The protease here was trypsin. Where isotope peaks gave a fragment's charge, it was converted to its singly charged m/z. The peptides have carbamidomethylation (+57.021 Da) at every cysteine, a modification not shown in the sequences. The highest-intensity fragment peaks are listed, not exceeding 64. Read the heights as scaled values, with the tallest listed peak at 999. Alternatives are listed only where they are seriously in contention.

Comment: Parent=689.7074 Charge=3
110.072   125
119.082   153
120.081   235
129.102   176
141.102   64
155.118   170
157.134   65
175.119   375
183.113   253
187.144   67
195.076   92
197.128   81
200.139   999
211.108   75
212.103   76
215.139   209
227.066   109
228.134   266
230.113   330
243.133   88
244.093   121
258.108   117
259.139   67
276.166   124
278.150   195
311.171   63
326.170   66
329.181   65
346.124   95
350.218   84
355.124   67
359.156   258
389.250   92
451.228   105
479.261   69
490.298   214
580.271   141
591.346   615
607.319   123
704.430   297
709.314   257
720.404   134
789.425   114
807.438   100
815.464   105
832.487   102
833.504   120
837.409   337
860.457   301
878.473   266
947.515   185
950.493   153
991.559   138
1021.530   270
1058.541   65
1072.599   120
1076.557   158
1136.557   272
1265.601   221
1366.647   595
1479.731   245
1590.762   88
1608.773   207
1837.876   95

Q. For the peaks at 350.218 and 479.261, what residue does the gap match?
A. Subtraction gives 129.043, which matches the residue mass of glutamate (E) (129.043).

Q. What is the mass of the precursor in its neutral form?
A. 2066.100 Da, found by subtracting 1.00728 from the m/z and multiplying the difference by 3.

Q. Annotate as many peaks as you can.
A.
  591.346 y5
  175.119 y1
  860.457 b8-H2O
  704.430 y6
  878.473 b8
  490.298 y4
  947.515 y8
  1076.557 y9
  991.559 b9
  720.404 b6
  110.072 Imm-H
  276.166 y2
  607.319 b5
  815.464 y7-NH3
  832.487 y7
  807.438 b7
  389.250 y3
  350.218 b3
  479.261 b4
  259.139 y2-NH3
  1058.541 y9-H2O
  329.181 internal-QLS
  311.171 internal-QLS-H2O

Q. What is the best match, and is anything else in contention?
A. VLHEQLSAIEDQLTTITR
Reliability: secure, 99%

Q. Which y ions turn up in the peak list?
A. y1, y2, y3, y4, y5, y6, y7, y8 and y9.

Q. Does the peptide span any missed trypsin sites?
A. None.

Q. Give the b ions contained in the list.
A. b3, b4, b5, b6, b7, b8 and b9.

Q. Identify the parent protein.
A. Transmembrane GTPase Marf (LOC118267178, A0A9R0D1H1, Spodoptera frugiperda), residues 401 to 418 (other genes whose proteins hold it: 1).